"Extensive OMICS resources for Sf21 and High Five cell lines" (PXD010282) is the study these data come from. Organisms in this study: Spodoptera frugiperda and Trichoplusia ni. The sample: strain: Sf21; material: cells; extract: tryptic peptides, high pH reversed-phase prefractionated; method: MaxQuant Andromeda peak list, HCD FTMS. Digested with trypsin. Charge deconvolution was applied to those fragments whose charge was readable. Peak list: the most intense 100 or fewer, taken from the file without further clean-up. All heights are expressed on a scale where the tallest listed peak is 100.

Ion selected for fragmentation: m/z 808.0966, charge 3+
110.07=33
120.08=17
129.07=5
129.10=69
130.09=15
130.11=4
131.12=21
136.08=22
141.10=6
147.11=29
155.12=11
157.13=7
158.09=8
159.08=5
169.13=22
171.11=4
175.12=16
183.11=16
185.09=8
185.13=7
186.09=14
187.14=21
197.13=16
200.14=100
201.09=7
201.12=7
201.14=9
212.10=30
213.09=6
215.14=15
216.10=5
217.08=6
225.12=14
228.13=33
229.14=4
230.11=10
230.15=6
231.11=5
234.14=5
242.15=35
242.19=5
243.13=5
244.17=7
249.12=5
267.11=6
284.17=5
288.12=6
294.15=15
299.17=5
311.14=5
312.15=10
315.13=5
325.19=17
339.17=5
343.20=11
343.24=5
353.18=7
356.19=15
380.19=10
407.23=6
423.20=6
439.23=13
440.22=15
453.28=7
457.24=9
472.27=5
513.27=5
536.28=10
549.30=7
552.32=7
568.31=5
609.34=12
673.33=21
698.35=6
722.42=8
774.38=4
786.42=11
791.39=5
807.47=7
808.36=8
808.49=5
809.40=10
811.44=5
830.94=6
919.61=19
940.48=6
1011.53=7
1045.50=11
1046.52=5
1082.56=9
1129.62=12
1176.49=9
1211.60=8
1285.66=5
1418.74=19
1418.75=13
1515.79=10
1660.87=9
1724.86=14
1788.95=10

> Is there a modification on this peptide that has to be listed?
Yes; oxidation on M20.

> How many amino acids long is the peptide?
Number of residues: 21.

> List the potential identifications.
#1 NLQTIKPNLDSANNLLHEIM(ox)K: confident, 99%

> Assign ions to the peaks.
110.07 imm(H), 129.10 y1-H2O, 130.09 y1-NH3, 130.11 y1-H2O isotope, 147.11 y1, 200.14 a2, 201.14 a2 isotope, 228.13 b2, 229.14 b2 isotope, 230.15 y2-CH4SO, 294.15 y2, 325.19 PNL internal, 339.17 b3-NH3, 343.20 LQT internal, 343.24 y3-CH4SO, 356.19 b3, 380.19 LHE internal, 407.23 y3, 439.23 b4-H2O, 440.22 b4-NH3, 453.28 IKPN internal, 457.24 b4, 536.28 y4, 552.32 b5-H2O, 609.34 y5-CH4SO, 673.33 y5, 722.42 y6-CH4SO, 786.42 y6, 1285.66 y11, 1660.87 y15-CH4SO, 1724.86 y15, 1788.95 y16-CH4SO

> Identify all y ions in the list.
y1, y2, y3, y4, y5, y6, y11 and y15.